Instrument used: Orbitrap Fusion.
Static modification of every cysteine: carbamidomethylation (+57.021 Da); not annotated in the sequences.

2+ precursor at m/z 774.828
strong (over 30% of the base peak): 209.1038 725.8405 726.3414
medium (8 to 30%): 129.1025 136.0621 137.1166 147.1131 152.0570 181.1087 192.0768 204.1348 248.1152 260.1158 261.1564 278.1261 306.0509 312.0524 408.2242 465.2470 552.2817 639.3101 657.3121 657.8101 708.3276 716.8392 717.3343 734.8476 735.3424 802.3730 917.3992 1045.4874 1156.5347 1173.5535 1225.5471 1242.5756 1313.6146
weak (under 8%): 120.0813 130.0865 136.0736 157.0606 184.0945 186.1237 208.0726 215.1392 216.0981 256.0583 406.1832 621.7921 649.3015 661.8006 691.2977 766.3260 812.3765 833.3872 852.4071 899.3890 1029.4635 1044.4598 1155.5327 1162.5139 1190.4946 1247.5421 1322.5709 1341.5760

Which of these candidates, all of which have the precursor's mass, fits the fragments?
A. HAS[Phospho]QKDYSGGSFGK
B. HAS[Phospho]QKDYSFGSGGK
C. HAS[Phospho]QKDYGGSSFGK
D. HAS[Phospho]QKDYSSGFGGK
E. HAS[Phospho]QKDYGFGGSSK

Best fit: D
b and y ion matches: 9 for A, 10 for B, 8 for C, 12 for D and 7 for E.

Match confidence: 0.99
Labelled peaks:
p-H3PO4 2+ isotope 726.3414
p-H3PO4 2+ 725.8405
b2 209.1038
y3 261.1564
y1-H2O 129.1025
y12-H3PO4 1242.5756
y8 802.3730
y9 917.3992
b3-H3PO4 278.1261
a2 181.1087
y2 204.1348
y7 639.3101
y11 1173.5535
y1 147.1131
y5 465.2470
y10 1045.4874
y6 552.2817
y13-H3PO4 1313.6146
y13-H3PO4 2+ isotope 657.8101
y11-NH3 1156.5347
y13-H3PO4 2+ 657.3121
y4 408.2242
b12-H3PO4 1247.5421
b4-H3PO4 406.1832
b6-H3PO4 649.3015
imm(F) 120.0813
y1-NH3 130.0865
b7-H3PO4 812.3765
y2-H2O 186.1237
y12-H3PO4 2+ 621.7921
imm(Y) 136.0736